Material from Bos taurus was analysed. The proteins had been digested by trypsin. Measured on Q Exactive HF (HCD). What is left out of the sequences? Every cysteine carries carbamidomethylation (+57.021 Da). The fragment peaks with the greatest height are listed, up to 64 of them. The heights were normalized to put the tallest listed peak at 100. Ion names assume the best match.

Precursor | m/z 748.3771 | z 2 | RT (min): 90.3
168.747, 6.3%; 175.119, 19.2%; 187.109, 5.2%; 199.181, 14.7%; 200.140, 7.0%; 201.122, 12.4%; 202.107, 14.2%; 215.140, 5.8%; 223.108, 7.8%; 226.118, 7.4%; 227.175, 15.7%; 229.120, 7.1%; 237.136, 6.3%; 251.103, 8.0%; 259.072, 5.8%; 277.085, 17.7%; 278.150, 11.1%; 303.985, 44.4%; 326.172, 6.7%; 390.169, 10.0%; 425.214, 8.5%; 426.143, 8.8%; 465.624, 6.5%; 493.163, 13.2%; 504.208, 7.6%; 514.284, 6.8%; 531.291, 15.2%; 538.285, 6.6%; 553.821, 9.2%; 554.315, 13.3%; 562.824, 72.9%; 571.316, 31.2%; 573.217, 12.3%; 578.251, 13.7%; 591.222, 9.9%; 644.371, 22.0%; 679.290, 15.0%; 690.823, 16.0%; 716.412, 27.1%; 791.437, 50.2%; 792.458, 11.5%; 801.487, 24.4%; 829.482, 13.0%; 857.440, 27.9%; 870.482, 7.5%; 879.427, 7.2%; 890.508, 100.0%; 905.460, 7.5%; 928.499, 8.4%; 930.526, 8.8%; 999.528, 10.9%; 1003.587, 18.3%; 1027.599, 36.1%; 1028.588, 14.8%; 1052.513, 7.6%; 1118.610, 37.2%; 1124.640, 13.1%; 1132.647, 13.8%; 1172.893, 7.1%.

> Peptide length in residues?
Residue count: 12.

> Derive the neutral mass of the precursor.
It comes to 1494.740 Da, via (m/z − 1.00728) × 2.

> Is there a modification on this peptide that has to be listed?
Yes, modified as follows: oxidation on M3.

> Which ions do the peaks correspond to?
175.12 (y1 +R) | 531.29 (y4 +ENL) | 644.37 (y5 +L) | 791.44 (y6 +F) | 890.51 (y7 +V) | 1003.59 (y8 +I) | 1132.65 (y9 +E) | 493.16 (b4) | 390.17 (int. M(ox)EI)

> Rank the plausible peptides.
1) SEM(ox)EIVFLENLR (0.99)

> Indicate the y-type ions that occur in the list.
y1, y4, y5, y6, y7, y8 and y9.

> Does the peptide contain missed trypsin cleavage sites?
Count: 0.

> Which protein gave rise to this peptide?
Putative hydroxypyruvate isomerase (HYI, E1BAZ4), residues 123 to 134.